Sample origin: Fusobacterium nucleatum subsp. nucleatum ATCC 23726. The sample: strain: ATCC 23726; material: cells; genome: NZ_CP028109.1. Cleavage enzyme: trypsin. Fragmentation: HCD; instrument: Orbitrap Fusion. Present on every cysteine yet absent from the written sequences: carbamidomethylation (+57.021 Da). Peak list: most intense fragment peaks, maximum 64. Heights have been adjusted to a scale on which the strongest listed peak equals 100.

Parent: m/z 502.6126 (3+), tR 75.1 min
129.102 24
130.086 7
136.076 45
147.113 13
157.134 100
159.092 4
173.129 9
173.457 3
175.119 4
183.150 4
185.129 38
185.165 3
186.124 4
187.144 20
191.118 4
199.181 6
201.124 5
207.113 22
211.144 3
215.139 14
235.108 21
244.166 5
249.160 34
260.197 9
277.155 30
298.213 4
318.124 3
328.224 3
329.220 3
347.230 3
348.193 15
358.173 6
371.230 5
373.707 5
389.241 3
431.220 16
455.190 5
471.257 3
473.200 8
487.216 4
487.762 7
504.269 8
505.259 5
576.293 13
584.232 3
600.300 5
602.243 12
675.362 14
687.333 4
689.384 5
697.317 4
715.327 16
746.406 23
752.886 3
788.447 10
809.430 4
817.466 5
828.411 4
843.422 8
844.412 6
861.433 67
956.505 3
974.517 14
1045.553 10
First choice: ALLYAIN(deam)GGKDELK - 50%; else ALLYAIN(deam)GGKDEIK - 50%
Mass alone cannot separate the I and L versions.
Measured neutral mass: 1504.816 Da
Labelled peaks for the leading candidate:
147.113 y1
260.197 y2
389.241 y3
504.269 y4
689.384 y6
746.406 y7
373.707 y7++
861.433 y8
431.220 y8++
974.517 y9
487.762 y9++
1045.553 y10
185.129 b2
298.213 b3
129.102 y1-H2O
130.086 y1-NH3
371.230 y3-H2O
843.422 y8-H2O
844.412 y8-NH3
956.505 y9-H2O
157.134 a2
186.124 int(GK)
207.113 int(YA-CO)
235.108 int(YA)
249.160 int(LY-CO)
277.155 int(LY)
348.193 int(LYA)
358.173 int(N(deam)GGK)
136.076 Imm-Y